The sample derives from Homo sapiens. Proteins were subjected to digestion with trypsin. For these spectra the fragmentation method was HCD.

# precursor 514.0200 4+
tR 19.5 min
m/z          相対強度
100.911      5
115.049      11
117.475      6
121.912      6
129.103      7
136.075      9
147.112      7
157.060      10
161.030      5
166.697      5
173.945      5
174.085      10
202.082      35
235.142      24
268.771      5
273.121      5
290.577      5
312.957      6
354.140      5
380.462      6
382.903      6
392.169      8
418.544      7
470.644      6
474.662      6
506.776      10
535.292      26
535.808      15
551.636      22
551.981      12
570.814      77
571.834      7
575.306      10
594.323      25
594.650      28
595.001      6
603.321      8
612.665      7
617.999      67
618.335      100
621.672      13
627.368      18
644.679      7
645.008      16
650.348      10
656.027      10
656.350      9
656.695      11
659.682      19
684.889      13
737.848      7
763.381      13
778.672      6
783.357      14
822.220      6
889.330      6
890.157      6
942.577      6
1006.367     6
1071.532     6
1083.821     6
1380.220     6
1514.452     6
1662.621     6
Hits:
1) SNAQRQDIAFAYQRRTK	very high
Modifications: none
Chemical formula: C87H141N31O27
Calculated mass: 2052.0613 Da
Precursor mass error: -5.1 ppm
Backbone bonds with an ion: 8 of 16
Residues the ladder does not order: R5-D7, F10-T16
Identified fragments:
y1 +K	147.112
y8^2	535.292
y9^2 +A	570.814
y10^2 +I	627.368
y13^3 +RQD	551.636
y14^3 +Q	594.323
y15^3 +A	617.999
y16^3 +N	656.027
b2 +SN	202.082
b3 +A	273.121
y1-H2O	129.103
b7-NH3^2	392.169
a2	174.085
Imm-Y	136.075
y15^3 M+1	618.335